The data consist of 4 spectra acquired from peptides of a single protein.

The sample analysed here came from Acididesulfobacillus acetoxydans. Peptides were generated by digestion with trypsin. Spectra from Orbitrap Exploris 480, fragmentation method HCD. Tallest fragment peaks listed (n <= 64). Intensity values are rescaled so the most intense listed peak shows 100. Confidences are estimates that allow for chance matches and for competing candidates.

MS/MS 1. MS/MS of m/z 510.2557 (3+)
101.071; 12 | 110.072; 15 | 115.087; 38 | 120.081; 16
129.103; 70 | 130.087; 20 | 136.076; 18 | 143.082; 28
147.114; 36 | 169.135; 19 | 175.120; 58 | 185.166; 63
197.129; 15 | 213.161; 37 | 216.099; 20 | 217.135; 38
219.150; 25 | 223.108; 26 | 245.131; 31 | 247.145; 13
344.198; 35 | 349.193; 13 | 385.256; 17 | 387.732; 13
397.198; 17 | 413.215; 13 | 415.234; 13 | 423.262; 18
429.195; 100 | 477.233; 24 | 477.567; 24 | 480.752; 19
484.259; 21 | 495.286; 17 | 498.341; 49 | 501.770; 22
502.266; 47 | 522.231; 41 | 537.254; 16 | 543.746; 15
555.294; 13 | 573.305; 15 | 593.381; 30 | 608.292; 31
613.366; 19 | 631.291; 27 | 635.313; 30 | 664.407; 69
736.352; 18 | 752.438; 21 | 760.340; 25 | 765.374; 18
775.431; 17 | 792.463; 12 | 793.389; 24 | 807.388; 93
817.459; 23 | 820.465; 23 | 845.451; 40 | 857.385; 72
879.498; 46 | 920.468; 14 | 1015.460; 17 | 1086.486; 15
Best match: VPFVASAPEAM(ox)HEK
Posterior probability: 99%
Fragment assignments:
imm(H): 110.072
imm(F): 120.081
y1-H2O: 129.103
y1-NH3: 130.087
y1: 147.114
a2: 169.135
b2: 197.129
b3: 344.198
y7-CH4SO^2: 397.198
y3: 413.215
internal PFVA: 415.234
y7^2: 429.195
y13^3: 477.233
y13^3 isotope: 477.567
internal PFVAS: 502.266
y10^2: 543.746
internal PFVASA: 573.305
y5: 631.291
y6: 760.340
y7-CH4SO: 793.389
y7: 857.385
y9: 1015.460
y10: 1086.486
Apparently also in the isolation window: VLAQAGMMAK/2 at m/z 510.27, with b2 213.161, y3 349.193, y5 537.254, y6 608.292, y7 736.352, y8 807.388, y9 920.468

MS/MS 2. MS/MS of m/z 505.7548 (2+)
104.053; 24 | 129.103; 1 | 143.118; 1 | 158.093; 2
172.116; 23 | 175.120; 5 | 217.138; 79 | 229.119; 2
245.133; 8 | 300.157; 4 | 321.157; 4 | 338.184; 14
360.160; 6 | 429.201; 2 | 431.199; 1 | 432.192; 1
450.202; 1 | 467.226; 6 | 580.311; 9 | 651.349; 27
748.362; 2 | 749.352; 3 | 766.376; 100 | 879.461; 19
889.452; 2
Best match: MIDALEYR
Posterior probability: 99%
Fragment assignments:
imm(M): 104.053
y1-NH3: 158.093
y1: 175.120
a2: 217.138
internal ID: 229.119
b2: 245.133
internal IDA: 300.157
y2-NH3: 321.157
y2: 338.184
b3: 360.160
internal DALE: 429.201
b4: 431.199
y3-NH3: 450.202
y3: 467.226
y4: 580.311
y5: 651.349
y6-H2O: 748.362
y6-NH3: 749.352
y6: 766.376
y7: 879.461

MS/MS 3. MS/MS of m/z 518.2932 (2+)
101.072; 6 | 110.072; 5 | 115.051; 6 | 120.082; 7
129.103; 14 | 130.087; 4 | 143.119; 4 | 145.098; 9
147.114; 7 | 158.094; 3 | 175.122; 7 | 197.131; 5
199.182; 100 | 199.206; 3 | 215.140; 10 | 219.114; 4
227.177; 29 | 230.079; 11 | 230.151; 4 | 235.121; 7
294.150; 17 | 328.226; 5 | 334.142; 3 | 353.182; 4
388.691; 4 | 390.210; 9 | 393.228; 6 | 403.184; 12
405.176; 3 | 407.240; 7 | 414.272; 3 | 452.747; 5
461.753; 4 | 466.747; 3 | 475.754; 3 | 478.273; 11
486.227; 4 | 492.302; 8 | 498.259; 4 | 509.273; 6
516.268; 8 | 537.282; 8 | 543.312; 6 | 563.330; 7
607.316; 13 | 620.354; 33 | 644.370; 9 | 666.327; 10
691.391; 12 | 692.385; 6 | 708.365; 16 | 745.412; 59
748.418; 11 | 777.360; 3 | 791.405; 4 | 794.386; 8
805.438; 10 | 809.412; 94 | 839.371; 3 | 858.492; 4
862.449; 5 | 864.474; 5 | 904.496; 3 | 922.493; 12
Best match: IITTEAIM(ox)K
Posterior probability: 99%
Fragment assignments:
y1-H2O: 129.103
y1-NH3: 130.087
y1: 147.114
internal IT-H2O: 197.131
a2: 199.182
internal IT: 215.140
b2: 227.177
y2-CH4SO: 230.151
y2: 294.150
b3: 328.226
y3-NH3: 390.210
internal TTEA: 403.184
y3: 407.240
y4-CH4SO: 414.272
y8-H2O^2: 452.747
y8^2: 461.753
y4: 478.273
y5: 607.316
y6-CH4SO: 644.370
y6: 708.365
y7-CH4SO: 745.412
y7-H2O: 791.405
y7: 809.412
y8-H2O: 904.496
y8: 922.493
Apparently also in the isolation window: GGDGGAGAVAFR/2 at m/z 517.76, with b2 115.051, b3 230.079, y3 393.228, y5 563.330, y6 620.354, y7 691.391, y8 748.418, y9 805.438

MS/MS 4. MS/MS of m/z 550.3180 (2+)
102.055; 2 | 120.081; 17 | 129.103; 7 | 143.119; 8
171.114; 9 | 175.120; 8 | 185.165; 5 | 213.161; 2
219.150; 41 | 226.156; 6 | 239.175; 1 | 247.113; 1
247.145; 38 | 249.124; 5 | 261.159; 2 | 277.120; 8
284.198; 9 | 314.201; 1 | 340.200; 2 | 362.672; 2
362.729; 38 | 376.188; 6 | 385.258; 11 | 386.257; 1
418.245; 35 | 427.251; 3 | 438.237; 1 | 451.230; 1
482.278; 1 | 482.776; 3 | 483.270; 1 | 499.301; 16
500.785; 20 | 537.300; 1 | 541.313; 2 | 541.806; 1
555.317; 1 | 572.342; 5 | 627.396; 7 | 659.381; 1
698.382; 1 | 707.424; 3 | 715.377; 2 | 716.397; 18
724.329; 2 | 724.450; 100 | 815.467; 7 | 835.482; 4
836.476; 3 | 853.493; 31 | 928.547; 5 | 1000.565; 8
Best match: VFEPKNPLR
Posterior probability: 99%
Fragment assignments:
imm(E): 102.055
imm(F): 120.081
y1: 175.120
a2: 219.150
internal PK: 226.156
b2: 247.145
internal FE-CO: 249.124
internal FE: 277.120
y5^2: 314.201
internal PKN: 340.200
y6^2: 362.729
b3: 376.188
y3: 385.258
y7-H2O^2: 418.245
y7^2: 427.251
y4-NH3: 482.278
y4: 499.301
y8^2: 500.785
precursor-H2O^2: 541.313
precursor-NH3^2: 541.806
y5: 627.396
y6-NH3: 707.424
b6: 715.377
y6: 724.450
y7-H2O: 835.482
y7: 853.493
y8: 1000.565

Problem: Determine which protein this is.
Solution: Carbon monoxide dehydrogenase (DEACI_1305, A0A8S0WZ83).

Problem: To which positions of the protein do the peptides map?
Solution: VFEPKNPLR (19-27), IITTEAIMK (370-378), VPFVASAPEAMHEK (572-585), MIDALEYR (643-650).

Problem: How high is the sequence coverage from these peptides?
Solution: Sequence coverage: 40/672 residues, 6%.